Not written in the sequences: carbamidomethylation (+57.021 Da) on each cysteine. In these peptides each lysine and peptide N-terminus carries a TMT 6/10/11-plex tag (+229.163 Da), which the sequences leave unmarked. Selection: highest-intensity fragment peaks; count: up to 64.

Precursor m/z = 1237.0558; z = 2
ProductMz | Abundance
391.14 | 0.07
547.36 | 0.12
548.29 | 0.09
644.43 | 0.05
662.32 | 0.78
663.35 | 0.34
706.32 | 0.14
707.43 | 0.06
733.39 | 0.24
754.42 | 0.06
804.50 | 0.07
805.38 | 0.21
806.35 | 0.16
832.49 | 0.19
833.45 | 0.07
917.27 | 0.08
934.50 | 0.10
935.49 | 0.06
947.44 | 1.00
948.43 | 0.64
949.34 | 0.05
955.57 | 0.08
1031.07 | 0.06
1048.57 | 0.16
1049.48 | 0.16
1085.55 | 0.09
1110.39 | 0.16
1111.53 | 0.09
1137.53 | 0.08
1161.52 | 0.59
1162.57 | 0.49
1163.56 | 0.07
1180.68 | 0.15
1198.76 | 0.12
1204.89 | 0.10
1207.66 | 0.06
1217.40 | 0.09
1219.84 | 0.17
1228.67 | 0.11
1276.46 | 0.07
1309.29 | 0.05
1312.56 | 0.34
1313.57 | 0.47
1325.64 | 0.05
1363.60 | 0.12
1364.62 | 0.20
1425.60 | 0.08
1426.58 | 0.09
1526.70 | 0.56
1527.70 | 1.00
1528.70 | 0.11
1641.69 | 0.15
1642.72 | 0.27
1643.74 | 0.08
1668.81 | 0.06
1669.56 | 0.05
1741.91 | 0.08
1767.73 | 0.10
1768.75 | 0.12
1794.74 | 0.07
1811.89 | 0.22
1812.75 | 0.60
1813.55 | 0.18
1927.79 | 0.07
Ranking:
  STEDAVDYSDINEVAEDESR (99%)
Molecular formula: C98[13C]4H158N25[15N]O45
Calculated mass: 2472.0979 Da
Error: -0.3 ppm
Cleavages seen: 13 of 19
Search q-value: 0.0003
Protein: Transcription initiation factor TFIID subunit 1 (TAF1, P21675)
Position in protein: 103-122
Organism: Homo sapiens
Precursor neutral mass: 2472.097 Da
Ion assignments: y3 391.14; y6 706.32; y7 805.38; y8 934.50; y9 1048.57; y10 1161.52; y11 1276.46; y12 1363.60; y13 1526.70; y14 1641.69; y16 1811.89; b3 547.36; b4 662.32; b5 733.39; b6 832.49; b7 947.44; b8 1110.39; b10 1312.56; b11 1425.60; b13 1668.81; b14 1767.73; y8-NH3 917.27; y16-NH3 1794.74; b4-H2O 644.43; a6 804.50; b4 13C 663.35; y6 13C 707.43; b6 13C 833.45; y8 13C 935.49; b7 13C 948.43; b8 13C 1111.53; y10 13C 1162.57; b11 13C 1426.58; b14 13C 1768.75

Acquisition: This one is from Homo sapiens. Sample details: fraction: 2. Proteolysis: trypsin. Instrument used: Orbitrap Fusion Lumos. Fragmentation used: CID. Low-resolution MS/MS; allow 0.5 m/z on fragment masses.